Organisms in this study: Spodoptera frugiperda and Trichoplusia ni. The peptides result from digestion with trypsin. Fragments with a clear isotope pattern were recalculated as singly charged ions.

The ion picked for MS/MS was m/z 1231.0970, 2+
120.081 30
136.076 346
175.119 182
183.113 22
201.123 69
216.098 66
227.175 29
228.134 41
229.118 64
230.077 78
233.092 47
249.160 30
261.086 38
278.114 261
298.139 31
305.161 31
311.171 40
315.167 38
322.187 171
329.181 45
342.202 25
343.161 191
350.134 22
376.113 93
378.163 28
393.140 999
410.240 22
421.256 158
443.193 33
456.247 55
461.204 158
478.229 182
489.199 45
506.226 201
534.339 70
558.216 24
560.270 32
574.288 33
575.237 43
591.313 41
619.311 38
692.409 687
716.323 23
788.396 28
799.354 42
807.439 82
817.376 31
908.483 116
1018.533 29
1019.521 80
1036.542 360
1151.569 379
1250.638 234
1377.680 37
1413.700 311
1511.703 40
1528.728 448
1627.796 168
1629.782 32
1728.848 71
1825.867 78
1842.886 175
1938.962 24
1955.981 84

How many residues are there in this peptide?
Length: 21 residues.

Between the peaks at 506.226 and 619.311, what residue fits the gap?
That is a gap of 113.085, so it matches leucine or isoleucine (L/I) (residue mass 113.084).

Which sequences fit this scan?
YNDILNTVDYVDQTDGTIVFR
Conf.: confident, 99%
Alternatives: n/a

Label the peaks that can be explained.
- y1 +R, 175.119
- y2 +F, 322.187
- y3 +V, 421.256
- y4 +I, 534.339
- y6 +GT, 692.409
- y7 +D, 807.439
- y8 +T, 908.483
- y9 +Q, 1036.542
- y10 +D, 1151.569
- y11 +V, 1250.638
- y12 +Y, 1413.700
- y13 +D, 1528.728
- y14 +V, 1627.796
- y15 +T, 1728.848
- y16 +N, 1842.886
- y17 +L, 1955.981
- b2 +YN, 278.114
- b3 +D, 393.140
- b4 +I, 506.226
- b5 +L, 619.311
- y2-NH3, 305.161
- y9-H2O, 1018.533
- y9-NH3, 1019.521
- y13-NH3, 1511.703
- y16-NH3, 1825.867
- b2-NH3, 261.086
- b3-NH3, 376.113
- b4-NH3, 489.199
- b6-NH3, 716.323
- b7-NH3, 817.376
- a4, 478.229
- a5, 591.313
- internal-TV-H2O, 183.113
- internal-TV, 201.123
- internal-NT, 216.098
- internal-IL, 227.175
- internal-LN, 228.134
- internal-DI, 229.118
- internal-ND, 230.077
- internal-LNT-H2O, 311.171
- internal-NTV, 315.167
- internal-LNT, 329.181
- internal-DIL, 342.202
- internal-NDI, 343.161
- internal-VDY, 378.163
- internal-NDIL, 456.247
- imm F, 120.081
- imm Y, 136.076